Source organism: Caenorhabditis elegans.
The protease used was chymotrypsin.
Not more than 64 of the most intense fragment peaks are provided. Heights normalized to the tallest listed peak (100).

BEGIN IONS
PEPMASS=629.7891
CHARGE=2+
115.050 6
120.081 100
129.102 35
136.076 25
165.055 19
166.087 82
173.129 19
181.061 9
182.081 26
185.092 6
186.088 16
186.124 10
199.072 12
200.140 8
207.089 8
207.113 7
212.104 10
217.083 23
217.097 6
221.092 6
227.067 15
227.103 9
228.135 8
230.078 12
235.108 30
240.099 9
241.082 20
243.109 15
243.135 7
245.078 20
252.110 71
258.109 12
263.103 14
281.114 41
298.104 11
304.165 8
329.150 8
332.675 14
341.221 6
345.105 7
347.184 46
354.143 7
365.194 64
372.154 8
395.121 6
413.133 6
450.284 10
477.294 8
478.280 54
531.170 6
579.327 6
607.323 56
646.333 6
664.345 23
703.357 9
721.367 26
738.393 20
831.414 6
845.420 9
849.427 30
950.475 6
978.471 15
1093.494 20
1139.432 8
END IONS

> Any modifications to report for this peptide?
No.

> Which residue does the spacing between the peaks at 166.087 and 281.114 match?
Gap of 115.027 observed, consistent with residue mass 115.027 for aspartate (D).

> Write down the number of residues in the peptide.
11 residues.

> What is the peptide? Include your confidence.
HNLLEGGQEDF
P(correct): 99%
Other candidates: none close

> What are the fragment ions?
y1 +F 166.087, y2 +D 281.114, b2 +HN 252.110, b3 +L 365.194, b4 +L 478.280, b5 +E 607.323, b5(2+) 304.165, b6 +G 664.345, b6(2+) 332.675, b7 +G 721.367, b8 +Q 849.427, b9 +E 978.471, b10 +D 1093.494, y2-H2O 263.103, b3-H2O 347.184, b6-H2O 646.333, b7-H2O 703.357, b8-H2O 831.414, a4 450.284, a5 579.327, a9 950.475, int GG 115.050, int GQ 186.088, int NL-CO 200.140, int ED-CO 217.083, int ED-H2O 227.067, int NL 228.135, int QE-H2O 240.099, int GGQ 243.109, int LE 243.135, int ED 245.078, int QE 258.109, int NLL 341.221, int EGGQ 372.154, imm F 120.081